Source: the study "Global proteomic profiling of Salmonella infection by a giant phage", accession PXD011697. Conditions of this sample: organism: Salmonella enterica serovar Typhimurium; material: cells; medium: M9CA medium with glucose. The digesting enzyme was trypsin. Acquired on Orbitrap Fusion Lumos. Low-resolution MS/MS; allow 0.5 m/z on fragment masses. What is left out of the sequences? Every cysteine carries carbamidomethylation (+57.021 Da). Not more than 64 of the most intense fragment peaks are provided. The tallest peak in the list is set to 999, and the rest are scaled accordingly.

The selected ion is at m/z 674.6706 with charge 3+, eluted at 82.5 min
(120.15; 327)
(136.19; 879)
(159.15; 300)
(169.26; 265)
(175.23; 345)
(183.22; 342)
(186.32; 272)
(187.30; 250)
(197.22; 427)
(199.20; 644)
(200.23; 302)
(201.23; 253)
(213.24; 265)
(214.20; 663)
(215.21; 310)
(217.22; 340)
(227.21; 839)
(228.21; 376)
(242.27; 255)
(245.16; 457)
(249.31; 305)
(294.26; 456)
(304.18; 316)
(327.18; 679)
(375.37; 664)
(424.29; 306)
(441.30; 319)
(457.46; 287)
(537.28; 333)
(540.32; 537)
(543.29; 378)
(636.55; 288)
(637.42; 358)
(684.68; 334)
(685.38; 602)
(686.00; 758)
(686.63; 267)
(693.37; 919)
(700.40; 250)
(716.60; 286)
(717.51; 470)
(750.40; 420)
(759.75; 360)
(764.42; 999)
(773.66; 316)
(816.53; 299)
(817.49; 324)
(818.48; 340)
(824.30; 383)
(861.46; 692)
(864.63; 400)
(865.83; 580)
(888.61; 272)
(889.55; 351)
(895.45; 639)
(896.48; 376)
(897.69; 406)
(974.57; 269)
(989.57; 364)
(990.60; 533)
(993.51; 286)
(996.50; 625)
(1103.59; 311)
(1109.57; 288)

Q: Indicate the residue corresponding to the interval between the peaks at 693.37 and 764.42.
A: With a residue mass of 71.04, alanine (A) matches the gap of 71.05.

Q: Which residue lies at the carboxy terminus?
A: Lysine [K].

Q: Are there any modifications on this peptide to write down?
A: No, none.

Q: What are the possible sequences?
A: VNPDNPIYLTMAGNEVFK
How sure: 99%

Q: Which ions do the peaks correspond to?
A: 764.42 [y7], 693.37 [y6], 136.19 [Y immonium], 214.20 [b2], 895.45 [y8], 996.50 [y9], 540.32 [b5], 294.26 [y2], 750.40 [b7], 896.48 [y8 isotope], 120.15 [F immonium], 636.55 [y5 or y11(2+)], 1109.57 [y10], 457.46 [b8(2+)]

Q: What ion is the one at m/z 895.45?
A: Identity of m/z 895.45: y8 - the last 8 residues (MAGNEVFK), charge 1+.

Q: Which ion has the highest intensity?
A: Peak at m/z 764.42, assigned y7: the last 7 residues (AGNEVFK), charge 1+.

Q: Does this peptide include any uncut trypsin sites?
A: No site was missed.

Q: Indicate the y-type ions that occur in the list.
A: y2, y6, y7, y8, y9 and y10.